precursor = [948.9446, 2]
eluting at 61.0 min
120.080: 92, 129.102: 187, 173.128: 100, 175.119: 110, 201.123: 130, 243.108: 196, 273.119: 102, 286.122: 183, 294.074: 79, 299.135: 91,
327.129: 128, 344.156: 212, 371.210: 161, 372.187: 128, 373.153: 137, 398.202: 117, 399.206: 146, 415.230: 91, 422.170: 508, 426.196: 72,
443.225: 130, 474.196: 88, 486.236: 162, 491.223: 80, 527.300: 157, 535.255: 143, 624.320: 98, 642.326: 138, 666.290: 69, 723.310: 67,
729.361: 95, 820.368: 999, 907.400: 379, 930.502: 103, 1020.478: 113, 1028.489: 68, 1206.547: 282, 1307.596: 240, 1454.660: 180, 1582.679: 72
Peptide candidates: {"VTNGAFTGEISPGMIKDC(cam)": "near certain, 99%"}
Mods: carbamidomethylation on C18; Chemical formula: C80H129N21O28S2; Error: -0.6 ppm; Intensity explained: 76%; Cleavages seen: 13 of 17; Order not fixed by the main ion series: V1-T2, N3-G4, G8-E9, D17-C18
Peak labels:
  120.080 imm. F
  173.128 a2
  201.123 b2
  243.108 int. NGA
  273.119 int. TNG
  286.122 int. PGM
  294.074 y2
  344.156 int. TNGA
  372.187 b4
  373.153 int. SPGM
  399.206 int. PGMI
  415.230 a5
  422.170 y3
  426.196 b5-NH3
  443.225 b5
  527.300 int. PGMIK
  535.255 y4
  642.326 int. PGMIKD
  666.290 y5
  723.310 y6
  820.368 y7
  907.400 y8
  1020.478 y9
  1206.547 y11
  1307.596 y12
  1454.660 y13

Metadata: Species of origin: Homo sapiens. Sample conditions: clinical group: histologically normal; time: adult; material: B cells; extract: SDS-PAGE gel protein fractionation; method: gel fractionation, LTQ Orbitrap Elite; fraction: 24. Fragmentation type: HCD.